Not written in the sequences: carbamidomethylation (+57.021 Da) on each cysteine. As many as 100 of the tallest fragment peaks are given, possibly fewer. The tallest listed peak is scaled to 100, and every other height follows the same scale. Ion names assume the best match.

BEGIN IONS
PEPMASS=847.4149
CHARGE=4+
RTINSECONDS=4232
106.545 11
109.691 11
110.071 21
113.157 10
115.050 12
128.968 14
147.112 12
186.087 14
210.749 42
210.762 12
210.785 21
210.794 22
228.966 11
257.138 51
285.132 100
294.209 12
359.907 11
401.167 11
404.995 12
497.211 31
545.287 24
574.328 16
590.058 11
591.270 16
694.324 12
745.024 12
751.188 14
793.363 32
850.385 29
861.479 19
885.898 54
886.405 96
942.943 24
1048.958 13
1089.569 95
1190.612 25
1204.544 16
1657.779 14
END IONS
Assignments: y1 = 147.112; y5 = 574.328; y8 = 861.479; y10 = 1089.569; y10²⁺ = 545.287; y11 = 1190.612; b2 = 285.132; b4 = 497.211; b14²⁺ = 793.363; b15²⁺ = 850.385; b16²⁺ = 885.898; a2 = 257.138; internal GG = 115.050; internal AN = 186.087; imm. H = 110.071; b16²⁺ isotope = 886.405
Best candidate: HFPDPPLETHDVEANALGGQATPMSSLAGWIK, 90%
PTMs: none; Theoretical neutral mass: 3385.6401 Da; Matched intensity: 65%; Bond coverage: 10 of 31; Observed mass: 3385.630 Da; Order not fixed by the main ion series: H1-F2, P3-D4, P5-A14, L17-A21, P23-M24, S25-L27, A28-I31

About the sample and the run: Species: Actinia fragacea. Cleaved with trypsin. Measured on Q Exactive HF.